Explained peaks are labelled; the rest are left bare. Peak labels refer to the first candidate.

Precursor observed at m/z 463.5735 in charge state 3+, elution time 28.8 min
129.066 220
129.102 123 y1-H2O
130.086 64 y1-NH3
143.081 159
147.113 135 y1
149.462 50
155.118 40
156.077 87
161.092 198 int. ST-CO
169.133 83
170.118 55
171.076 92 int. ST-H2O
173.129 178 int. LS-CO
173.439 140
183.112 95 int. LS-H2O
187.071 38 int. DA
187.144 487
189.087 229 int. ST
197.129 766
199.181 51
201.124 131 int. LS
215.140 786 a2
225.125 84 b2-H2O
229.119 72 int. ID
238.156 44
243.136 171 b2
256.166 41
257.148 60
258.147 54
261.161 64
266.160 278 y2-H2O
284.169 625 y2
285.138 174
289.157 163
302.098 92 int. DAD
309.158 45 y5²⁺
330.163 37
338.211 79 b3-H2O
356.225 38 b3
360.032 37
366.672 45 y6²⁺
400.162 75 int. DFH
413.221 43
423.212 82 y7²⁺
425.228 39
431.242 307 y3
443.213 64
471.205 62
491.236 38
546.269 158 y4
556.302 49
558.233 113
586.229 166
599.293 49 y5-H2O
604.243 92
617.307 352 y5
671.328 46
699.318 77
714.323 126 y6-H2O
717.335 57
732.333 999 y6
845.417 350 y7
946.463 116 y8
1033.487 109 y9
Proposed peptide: EILSTIDADFHK, 99%
Mods: none
Formula: C62H97N15O21
Calculated monoisotopic mass: 1387.6983 Da
Mass error: +0.2 ppm
Bonds covered: 10 of 11
Taxon: Fusobacterium nucleatum
Stretches of unproven order: E1-I2

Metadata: Species of origin: Fusobacterium nucleatum subsp. nucleatum ATCC 23726. The digesting enzyme was trypsin. Fragmentation was carried out by HCD, with Orbitrap Fusion as the instrument.